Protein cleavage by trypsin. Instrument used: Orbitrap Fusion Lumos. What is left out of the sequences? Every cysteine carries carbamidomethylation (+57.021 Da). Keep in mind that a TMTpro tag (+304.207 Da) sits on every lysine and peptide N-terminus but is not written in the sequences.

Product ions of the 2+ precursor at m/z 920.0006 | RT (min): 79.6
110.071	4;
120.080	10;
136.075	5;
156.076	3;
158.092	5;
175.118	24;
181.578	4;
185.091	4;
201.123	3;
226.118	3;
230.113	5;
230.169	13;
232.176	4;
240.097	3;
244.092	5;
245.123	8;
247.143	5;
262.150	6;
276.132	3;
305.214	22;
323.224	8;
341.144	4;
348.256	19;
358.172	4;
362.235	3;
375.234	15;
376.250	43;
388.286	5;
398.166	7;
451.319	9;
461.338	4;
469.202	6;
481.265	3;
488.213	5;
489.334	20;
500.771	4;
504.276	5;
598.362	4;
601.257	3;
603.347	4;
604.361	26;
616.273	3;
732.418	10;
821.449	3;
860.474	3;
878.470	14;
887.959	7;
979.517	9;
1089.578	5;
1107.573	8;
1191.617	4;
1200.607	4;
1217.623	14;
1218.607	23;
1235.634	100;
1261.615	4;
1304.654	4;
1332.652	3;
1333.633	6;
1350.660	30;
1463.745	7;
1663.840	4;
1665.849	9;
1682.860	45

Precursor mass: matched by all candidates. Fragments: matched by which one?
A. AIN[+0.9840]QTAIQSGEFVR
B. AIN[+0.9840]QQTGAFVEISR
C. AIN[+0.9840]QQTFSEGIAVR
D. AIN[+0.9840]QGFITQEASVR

Candidate B: AIN[+0.9840]QQTGAFVEISR. Number of matched b and y ions: 9 for A, 18 for B, 12 for C and 9 for D.

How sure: very strong
Fragment annotation:
  1235.634 y_11
  376.250 b_1
  1350.660 y_12
  604.361 b_3
  175.118 y_1
  1218.607 y_11-17
  305.214 intact tag
  489.334 b_2
  348.256 a_1
  375.234 y_3
  1217.623 y_11-18
  878.470 y_8
  732.418 b_4
  120.080 imm F
  979.517 y_9
  245.123 y_2-17
  1107.573 y_10
  1463.745 y_13
  1333.633 y_12-17
  262.150 y_2
  504.276 y_4
  1089.578 b_8
  230.113 int(QT)
  247.143 int(FV)
  244.092 int(N[+0.9840]Q)
  158.092 y_1-17
  461.338 a_2
  358.172 int(QQT)
  603.347 y_5
  276.132 int(GAF)
  821.449 y_7
  201.123 int(IS)
  860.474 b_5
  1332.652 y_12-18